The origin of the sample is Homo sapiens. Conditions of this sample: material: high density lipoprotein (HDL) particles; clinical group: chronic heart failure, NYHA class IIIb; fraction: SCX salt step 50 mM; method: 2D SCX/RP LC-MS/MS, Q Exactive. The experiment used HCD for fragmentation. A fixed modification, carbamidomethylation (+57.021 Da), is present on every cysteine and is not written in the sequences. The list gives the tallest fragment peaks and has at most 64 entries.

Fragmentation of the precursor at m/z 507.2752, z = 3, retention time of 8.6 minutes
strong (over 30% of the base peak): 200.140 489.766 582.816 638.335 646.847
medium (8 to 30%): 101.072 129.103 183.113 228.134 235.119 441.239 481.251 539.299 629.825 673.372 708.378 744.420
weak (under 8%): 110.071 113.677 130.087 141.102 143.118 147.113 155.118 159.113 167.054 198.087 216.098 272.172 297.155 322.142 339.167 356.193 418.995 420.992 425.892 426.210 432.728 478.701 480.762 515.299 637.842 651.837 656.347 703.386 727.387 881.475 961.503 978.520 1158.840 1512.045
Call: NLQSVPHASASRPR (confident)
Chemical formula: C63H106N24O20
Mass error: +1.5 ppm
Residues whose order the peaks leave open: S9-A10, S11-R12, P13-R14
Peak identities: [(101.07, "Imm-Q"), (110.07, "Imm-H"), (198.09, "internal QS-18"), (200.14, "a2"), (216.10, "internal QS"), (228.13, "b2"), (235.12, "internal PH"), (272.17, "y2"), (339.17, "b3-17"), (356.19, "b3"), (432.73, "y8-17(2+)"), (441.24, "y8(2+)"), (480.76, "y9-18(2+)"), (481.25, "y9-17(2+)"), (489.77, "y9(2+)"), (515.30, "y4"), (539.30, "y10(2+)"), (582.82, "y11(2+)"), (637.84, "y12-18(2+)"), (638.34, "y12-17(2+)"), (646.85, "y12(2+)"), (656.35, "y6-17"), (673.37, "y6"), (703.39, "y13(2+)"), (727.39, "y7-17"), (744.42, "y7"), (881.48, "y8"), (961.50, "y9-17"), (978.52, "y9")]